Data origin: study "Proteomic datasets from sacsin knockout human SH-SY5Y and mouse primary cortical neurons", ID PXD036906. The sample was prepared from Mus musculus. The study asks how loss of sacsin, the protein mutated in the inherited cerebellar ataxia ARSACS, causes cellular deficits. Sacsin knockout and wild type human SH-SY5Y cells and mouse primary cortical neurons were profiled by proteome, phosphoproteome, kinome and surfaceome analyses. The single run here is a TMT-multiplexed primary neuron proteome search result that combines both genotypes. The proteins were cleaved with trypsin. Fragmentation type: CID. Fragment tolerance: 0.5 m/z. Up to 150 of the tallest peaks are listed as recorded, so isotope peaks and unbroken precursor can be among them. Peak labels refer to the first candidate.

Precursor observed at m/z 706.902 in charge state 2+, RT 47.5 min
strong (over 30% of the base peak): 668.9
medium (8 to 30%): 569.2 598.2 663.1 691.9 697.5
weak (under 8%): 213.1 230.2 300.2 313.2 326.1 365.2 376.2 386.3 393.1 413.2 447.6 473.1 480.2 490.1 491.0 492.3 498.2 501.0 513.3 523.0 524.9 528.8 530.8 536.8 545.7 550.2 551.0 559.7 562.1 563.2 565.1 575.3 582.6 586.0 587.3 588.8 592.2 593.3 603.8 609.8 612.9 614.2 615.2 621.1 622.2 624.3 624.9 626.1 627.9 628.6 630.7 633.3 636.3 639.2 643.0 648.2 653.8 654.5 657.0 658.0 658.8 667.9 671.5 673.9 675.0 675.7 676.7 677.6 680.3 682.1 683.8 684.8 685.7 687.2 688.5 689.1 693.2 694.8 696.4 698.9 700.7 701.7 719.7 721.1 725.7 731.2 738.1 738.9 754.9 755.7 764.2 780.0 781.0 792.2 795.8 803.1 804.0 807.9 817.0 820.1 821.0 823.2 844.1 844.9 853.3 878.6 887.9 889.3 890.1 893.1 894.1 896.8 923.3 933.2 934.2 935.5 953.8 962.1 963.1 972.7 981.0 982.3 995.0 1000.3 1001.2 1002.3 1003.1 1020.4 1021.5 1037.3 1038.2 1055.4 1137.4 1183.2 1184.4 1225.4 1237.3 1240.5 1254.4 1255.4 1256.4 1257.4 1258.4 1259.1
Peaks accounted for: parent-H2O^2 (697.5)
Candidate peptides: {"(tmt)-YSLQAMNK(tmt)": "very high"}
PTMs: a TMT 6/10/11-plex tag on the N-terminus and a TMT 6/10/11-plex tag on K8
Monoisotopic mass: 1411.7899 Da
Cleavages seen: 0 of 7
Protein match: Myb-binding protein 1A (Mybbp1a, Q7TPV4)
Residues: 117-124